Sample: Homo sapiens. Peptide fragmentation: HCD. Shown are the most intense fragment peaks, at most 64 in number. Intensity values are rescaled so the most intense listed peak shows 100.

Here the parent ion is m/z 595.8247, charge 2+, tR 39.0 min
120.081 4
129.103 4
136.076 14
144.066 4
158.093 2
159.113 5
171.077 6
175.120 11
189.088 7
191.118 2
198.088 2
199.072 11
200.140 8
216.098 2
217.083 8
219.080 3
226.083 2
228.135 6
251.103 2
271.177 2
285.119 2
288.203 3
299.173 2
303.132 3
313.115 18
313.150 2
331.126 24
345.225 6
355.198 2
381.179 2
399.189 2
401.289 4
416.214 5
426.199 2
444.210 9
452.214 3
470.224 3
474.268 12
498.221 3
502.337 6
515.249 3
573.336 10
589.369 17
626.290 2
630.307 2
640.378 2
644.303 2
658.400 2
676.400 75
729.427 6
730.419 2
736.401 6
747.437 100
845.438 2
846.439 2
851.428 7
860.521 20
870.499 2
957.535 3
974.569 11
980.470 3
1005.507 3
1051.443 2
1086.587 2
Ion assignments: 175.120 [y1], 288.203 [y2], 401.289 [y3], 502.337 [y4], 589.369 [y5], 676.400 [y6], 747.437 [y7], 860.521 [y8], 974.569 [y9], 217.083 [b2], 331.126 [b3], 444.210 [b4], 515.249 [b5], 158.093 [y1-NH3], 271.177 [y2-NH3], 729.427 [y7-H2O], 730.419 [y7-NH3], 957.535 [y9-NH3], 199.072 [b2-H2O], 313.115 [b3-H2O], 426.199 [b4-H2O], 498.221 [b5-NH3], 189.088 [a2], 303.132 [a3], 416.214 [a4], 198.088 [int. TN-H2O], 200.140 [int. NL-CO], 216.098 [int. TN], 228.135 [int. NL], 299.173 [int. NLA]
Candidate sequences: {"DTNLASSTIIR": "weak", "DTNLASSTLLR": "weak"}
I/L variants: identical fragment masses.
Neutral mass: 1189.635 Da